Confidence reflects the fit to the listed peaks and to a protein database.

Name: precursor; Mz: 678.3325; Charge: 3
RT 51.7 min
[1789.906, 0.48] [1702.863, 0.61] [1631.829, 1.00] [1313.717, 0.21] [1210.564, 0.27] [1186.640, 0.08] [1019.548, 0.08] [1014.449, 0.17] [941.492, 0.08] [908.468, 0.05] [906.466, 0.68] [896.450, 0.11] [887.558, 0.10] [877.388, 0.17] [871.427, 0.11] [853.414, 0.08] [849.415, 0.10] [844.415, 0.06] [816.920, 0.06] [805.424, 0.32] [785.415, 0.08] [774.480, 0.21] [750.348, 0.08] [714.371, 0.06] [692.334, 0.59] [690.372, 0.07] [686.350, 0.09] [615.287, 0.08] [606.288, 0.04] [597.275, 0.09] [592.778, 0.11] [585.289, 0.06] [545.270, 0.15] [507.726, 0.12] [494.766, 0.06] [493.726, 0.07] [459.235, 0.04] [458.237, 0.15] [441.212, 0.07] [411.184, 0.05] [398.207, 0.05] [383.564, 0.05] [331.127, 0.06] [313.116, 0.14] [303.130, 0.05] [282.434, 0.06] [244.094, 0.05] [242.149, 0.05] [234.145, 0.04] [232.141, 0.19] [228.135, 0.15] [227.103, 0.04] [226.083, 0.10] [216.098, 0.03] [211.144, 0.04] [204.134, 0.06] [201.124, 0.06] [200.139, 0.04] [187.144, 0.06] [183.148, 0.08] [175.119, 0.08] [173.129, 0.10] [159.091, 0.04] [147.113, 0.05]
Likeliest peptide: (ac)-SNSAGFDRHITIFSPEGR (confidence 0.99)
PTMs: acetylation on the N-terminus; Molecular formula: C88H133N27O29; Calculated monoisotopic mass: 2031.9763 Da; Error: -0.3 ppm; Bond coverage: 13 of 17; Protein: Proteasome subunit alpha type (SCL1, A0A1D8PJ20); Protein positions: 2-19; Organism: Candida albicans; Precursor neutral mass: 2031.976 Da; Order taken from the database: S1-N2, G5-F6, D7-R8, P15-E16
Explained peaks:
1631.83	y_14
906.47	y_8
1702.86	y_15
692.33	y_6
1789.91	y_16
805.42	y_7
1210.56	b_11-H2O
232.14	y_2
1014.45	b_9
877.39	b_8
458.24	y_4
545.27	y_5
313.12	b_3-H2O
507.73	b_9 2+
226.08	b_2-H2O
1019.55	y_9
175.12	y_1
441.21	y_4-NH3
331.13	b_3
714.37	y_12 2+
303.13	a_3
244.09	b_2
227.10	internal PE
216.10	a_2

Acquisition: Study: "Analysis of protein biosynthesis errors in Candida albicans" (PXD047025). Organism of origin: Candida albicans. The sample: strain: T0; genotype: wild type; material: cells; medium: YPD; time: exponential phase (OD 1.0-1.5). Digestion of the proteins employed trypsin. For these measurements the instrument was Q Exactive.